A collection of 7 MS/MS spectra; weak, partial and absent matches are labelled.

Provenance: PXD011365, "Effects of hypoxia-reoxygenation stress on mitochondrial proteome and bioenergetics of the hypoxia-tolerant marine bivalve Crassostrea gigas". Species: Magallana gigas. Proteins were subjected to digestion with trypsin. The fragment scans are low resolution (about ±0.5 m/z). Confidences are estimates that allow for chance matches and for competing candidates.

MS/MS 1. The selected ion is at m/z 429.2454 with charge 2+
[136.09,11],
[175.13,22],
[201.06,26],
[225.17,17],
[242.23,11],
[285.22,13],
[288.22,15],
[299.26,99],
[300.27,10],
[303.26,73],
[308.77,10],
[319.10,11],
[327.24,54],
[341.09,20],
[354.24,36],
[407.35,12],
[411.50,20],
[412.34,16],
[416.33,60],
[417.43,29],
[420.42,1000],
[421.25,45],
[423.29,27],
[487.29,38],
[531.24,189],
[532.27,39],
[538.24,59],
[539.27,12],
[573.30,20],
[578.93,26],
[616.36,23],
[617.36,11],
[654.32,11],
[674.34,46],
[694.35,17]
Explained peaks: y1 at 175.13, y2 at 303.26, y3 at 416.33, y4 at 487.29, y5 at 616.36, b3-NH3 at 354.24, b5-NH3 at 538.24, p-H2O 2+ at 420.42, b5-NH3 isotope at 539.27, y5 isotope at 617.36
Putative peptide: QLEALQR
Certainty: probable, 85%
Close rivals: none found
Modifications: none
Chemical formula: C36H64N12O12
Monoisotopic mass: 856.4767 Da
Intensity explained: 63%

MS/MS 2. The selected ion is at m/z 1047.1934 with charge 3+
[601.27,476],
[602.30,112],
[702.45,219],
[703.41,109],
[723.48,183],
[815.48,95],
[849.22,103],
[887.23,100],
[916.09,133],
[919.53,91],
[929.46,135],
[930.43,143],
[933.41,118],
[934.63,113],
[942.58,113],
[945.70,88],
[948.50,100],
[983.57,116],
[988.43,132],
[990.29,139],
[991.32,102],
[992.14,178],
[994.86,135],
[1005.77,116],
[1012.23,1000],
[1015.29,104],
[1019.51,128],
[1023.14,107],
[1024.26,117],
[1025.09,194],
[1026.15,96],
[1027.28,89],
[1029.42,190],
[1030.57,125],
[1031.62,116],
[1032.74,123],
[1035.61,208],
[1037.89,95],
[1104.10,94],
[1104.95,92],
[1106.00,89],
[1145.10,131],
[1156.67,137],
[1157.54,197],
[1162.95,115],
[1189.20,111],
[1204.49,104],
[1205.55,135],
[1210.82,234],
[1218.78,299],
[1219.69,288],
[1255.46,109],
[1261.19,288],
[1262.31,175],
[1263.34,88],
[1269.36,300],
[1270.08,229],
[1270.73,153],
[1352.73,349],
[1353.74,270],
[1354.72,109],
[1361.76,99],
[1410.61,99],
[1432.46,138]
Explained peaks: no assignments
Putative peptide: no peptide assigned

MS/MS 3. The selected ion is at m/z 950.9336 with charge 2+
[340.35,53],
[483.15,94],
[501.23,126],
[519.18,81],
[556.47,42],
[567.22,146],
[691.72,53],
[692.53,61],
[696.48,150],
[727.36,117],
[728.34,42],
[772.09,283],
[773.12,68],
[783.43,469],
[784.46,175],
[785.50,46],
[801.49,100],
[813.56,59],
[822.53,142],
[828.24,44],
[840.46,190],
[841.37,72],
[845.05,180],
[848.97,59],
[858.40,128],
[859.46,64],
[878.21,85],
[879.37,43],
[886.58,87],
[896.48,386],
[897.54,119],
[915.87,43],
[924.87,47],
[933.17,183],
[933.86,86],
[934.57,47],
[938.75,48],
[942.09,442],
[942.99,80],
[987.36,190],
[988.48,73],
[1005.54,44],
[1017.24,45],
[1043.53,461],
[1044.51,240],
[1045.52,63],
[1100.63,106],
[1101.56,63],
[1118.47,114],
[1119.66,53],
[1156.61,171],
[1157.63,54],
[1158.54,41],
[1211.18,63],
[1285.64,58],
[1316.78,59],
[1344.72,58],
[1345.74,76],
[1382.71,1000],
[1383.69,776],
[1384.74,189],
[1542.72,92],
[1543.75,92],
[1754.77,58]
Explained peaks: no assignments
Putative peptide: no confident match

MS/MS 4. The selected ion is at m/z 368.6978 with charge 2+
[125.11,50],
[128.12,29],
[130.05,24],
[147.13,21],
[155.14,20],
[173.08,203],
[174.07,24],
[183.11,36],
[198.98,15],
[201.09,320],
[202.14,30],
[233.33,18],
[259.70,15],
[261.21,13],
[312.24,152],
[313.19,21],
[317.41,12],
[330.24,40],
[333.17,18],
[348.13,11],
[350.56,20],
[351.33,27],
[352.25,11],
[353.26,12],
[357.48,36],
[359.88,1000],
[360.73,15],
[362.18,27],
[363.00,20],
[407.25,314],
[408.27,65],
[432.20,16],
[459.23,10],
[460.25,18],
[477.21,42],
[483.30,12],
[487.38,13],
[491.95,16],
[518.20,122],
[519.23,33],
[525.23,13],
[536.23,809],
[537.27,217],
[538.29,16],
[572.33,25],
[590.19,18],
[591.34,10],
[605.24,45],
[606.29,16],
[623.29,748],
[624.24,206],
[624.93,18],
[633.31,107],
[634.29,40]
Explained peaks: no assignments
Putative peptide: no reliable match

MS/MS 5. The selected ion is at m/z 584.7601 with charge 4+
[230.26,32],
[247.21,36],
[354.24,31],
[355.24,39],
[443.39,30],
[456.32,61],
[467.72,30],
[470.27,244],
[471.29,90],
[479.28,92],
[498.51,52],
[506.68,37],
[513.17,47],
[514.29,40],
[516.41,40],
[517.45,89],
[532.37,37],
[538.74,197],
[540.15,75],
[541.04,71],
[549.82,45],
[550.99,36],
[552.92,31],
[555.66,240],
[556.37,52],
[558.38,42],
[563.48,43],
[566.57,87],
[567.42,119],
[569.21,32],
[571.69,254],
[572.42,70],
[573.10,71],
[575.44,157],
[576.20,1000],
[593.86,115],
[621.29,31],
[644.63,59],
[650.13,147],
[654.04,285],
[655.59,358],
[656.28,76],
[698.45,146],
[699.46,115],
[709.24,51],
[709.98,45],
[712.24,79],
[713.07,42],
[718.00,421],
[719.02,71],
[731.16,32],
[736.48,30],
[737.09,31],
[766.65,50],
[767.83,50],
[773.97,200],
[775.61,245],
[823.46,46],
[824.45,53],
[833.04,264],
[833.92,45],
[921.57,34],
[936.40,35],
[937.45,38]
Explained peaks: no assignments
Putative peptide: unknown

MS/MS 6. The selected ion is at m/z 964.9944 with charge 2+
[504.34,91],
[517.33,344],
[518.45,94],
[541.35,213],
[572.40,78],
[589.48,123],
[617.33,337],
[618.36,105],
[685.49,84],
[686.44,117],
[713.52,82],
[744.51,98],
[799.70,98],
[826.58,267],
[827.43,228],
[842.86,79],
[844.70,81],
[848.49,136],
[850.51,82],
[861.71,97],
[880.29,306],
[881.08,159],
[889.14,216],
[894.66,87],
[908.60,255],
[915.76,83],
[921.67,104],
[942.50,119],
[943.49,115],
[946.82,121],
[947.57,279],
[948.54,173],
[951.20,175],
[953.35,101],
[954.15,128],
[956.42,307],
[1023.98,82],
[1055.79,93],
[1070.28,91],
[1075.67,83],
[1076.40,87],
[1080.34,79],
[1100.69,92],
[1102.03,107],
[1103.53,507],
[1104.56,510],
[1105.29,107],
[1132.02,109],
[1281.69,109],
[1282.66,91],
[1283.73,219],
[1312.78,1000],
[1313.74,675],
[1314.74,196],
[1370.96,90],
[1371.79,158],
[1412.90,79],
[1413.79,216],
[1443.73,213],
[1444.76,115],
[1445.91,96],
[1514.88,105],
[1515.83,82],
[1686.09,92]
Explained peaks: y5 at 541.35, y9 at 953.35, y10 at 1100.69, y12 at 1312.78, y13 at 1443.73, y14 at 1514.88, y16 2+ at 880.29, y17 2+ at 908.60, b6 at 617.33, b10 at 1075.67, b13-NH3 at 1371.79, a6 at 589.48, a7 at 686.44, p-H2O 2+ at 956.42, b6 isotope at 618.36, y12 isotope at 1313.74, y13 isotope at 1444.76, y14 isotope at 1515.83
Putative peptide: IGPFAMPDFVQNAPSLPK
Certainty: favoured, 80%
Close rivals: none found

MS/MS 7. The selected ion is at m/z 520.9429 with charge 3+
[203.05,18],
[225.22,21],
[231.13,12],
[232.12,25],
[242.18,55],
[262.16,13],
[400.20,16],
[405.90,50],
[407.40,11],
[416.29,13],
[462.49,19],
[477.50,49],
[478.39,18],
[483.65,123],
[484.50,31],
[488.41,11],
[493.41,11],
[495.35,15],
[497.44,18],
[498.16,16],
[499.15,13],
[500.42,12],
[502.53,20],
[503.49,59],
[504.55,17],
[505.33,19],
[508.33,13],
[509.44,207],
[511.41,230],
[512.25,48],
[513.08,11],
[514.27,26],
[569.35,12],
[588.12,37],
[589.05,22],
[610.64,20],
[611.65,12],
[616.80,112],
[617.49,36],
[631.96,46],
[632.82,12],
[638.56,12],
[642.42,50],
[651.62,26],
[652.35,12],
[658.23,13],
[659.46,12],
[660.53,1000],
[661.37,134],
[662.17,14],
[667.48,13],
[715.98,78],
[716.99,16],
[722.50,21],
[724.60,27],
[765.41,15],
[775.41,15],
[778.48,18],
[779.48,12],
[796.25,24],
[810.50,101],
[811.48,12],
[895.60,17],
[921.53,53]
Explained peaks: y13 2+ at 631.96, y14 2+ at 660.53, y15 2+ at 724.60, y15 3+ at 483.65, b2 at 242.18, b11 2+ at 509.44, b2-NH3 at 225.22
Putative peptide: LQGSEGGIGAFKPGSR
Certainty: probable, 90%
Close rivals: none found
Modifications: none
Chemical formula: C67H109N21O22
Monoisotopic mass: 1559.8056 Da
Intensity explained: 46%